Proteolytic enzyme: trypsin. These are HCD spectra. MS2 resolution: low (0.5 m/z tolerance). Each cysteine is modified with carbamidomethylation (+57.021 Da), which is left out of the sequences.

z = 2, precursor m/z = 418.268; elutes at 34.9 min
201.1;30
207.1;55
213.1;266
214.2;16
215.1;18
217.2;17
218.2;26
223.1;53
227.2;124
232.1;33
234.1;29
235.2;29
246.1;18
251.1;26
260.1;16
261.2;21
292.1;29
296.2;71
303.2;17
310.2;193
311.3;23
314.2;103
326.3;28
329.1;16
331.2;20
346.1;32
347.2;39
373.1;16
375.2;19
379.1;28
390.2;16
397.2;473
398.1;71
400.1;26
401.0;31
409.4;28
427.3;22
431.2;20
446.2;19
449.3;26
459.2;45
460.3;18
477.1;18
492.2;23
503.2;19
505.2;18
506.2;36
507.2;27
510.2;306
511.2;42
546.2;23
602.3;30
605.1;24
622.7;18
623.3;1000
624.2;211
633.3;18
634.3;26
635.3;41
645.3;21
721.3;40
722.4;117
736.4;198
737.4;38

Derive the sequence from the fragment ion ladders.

The neutral mass is 834.521 Da for the 2+ precursor at m/z 418.268.

y series, read from the C-terminus, starting from water plus a proton (19.018):
y2 310.2: +291.2 = perhaps C(+57.02) + M, or K/Q + Y (order unknown)
y3 397.2: +87.0 = S
y4 510.2: +113.0 = L/I
y5 623.3: +113.1 = L/I
y6 736.4: +113.1 = L/I
Step from the final y ion to the whole peptide (MH+): 99.1 = V

b ions read from the N-terminal end; the starting point is a proton (1.007):
b2 213.1: +212.1 = perhaps D + P, or L/I + V (order unknown)
b3 326.3: +113.2 = L/I

Together the steps give VLLLS[gap 291.2], with each open stretch written as its mass. Any L could be I.

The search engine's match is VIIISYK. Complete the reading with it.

Gap 291.2 -> YK (291.158)
Whole peptide: calculated 834.521 Da, measured 834.521.

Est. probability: 98%
Fragment matches: y(5) = 623.3 | y(3) = 397.2 | y(4) = 510.2 | b(2) = 213.1 | y(5) isotope = 624.2 | y(6) = 736.4 | y(2) = 310.2 | y(3) isotope = 398.1 | y(4) isotope = 511.2 | y(6) isotope = 737.4 | y(2)-H2O = 292.1 | y(3)-H2O = 379.1 | b(3) = 326.3 | y(4)-H2O = 492.2